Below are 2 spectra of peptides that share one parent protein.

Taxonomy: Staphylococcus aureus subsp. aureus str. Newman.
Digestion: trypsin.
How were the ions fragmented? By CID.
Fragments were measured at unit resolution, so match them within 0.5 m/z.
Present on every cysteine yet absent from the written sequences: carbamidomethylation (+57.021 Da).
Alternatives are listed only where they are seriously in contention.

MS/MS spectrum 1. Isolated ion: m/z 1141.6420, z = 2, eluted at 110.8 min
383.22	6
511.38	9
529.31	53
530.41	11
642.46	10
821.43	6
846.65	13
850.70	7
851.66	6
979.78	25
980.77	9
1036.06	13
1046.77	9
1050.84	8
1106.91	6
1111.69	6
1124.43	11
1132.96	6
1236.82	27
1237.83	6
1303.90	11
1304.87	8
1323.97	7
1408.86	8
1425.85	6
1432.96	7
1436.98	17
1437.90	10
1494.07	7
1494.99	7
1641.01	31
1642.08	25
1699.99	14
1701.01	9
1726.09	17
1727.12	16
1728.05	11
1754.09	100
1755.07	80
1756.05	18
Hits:
- IVLTRPAVEAGESLGFLPGDLK	very high, 99%
Labelled peaks: y5-H2O = 511.38; y5 = 529.31; y5 iso1 = 530.41; y6 = 642.46; y8 = 846.65; b8 = 850.70; b9 = 979.78; b9 iso1 = 980.77; y20^2+ = 1036.06; y10 = 1046.77; b10 = 1050.84; parent-H2O^2+ = 1132.96; b12 = 1236.82; b12 iso1 = 1237.83; y13 = 1303.90; y13 iso1 = 1304.87; b13 = 1323.97; a14 = 1408.86; y14 = 1432.96; b14 = 1436.98; b14 iso1 = 1437.90; b15 = 1494.07; b15 iso1 = 1494.99; b16 = 1641.01; b16 iso1 = 1642.08; y17 = 1699.99; y17 iso1 = 1701.01; a17 = 1726.09; b17 = 1754.09; b17 iso1 = 1755.07

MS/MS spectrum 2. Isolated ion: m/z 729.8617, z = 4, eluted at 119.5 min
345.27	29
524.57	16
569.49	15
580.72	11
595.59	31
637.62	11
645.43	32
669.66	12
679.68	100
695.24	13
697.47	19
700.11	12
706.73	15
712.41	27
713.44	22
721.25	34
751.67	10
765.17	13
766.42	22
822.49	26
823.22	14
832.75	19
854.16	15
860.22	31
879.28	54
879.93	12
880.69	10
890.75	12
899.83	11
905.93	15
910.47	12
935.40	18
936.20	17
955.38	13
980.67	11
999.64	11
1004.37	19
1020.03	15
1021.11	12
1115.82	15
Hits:
- MAHNNTIQHLLDLYDEEITKDAFGK	very high, 99%
Labelled peaks: b9^2+ = 524.57; y10^2+ = 569.49; b11^2+ = 637.62; b12^2+ = 695.24; b13^2+ or b19^3+ = 751.67; y13^2+ = 765.17; y7 = 766.42; y14^2+ = 822.49; b14^2+ or b21^3+ = 832.75; y22^3+ = 860.22; y15^2+ or y8 = 879.28; b15^2+ = 890.75; b8 = 910.47; y16^2+ = 935.40; b16^2+ = 955.38; y17^2+ = 1004.37

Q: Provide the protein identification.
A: PhoH-like protein (phoH, A0A0H3KCZ9).

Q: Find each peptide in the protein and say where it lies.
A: MAHNNTIQHLLDLYDEEITKDAFGK (83-107), IVLTRPAVEAGESLGFLPGDLK (159-180).

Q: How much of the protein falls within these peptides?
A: 15% coverage, from 47 of 315 residues.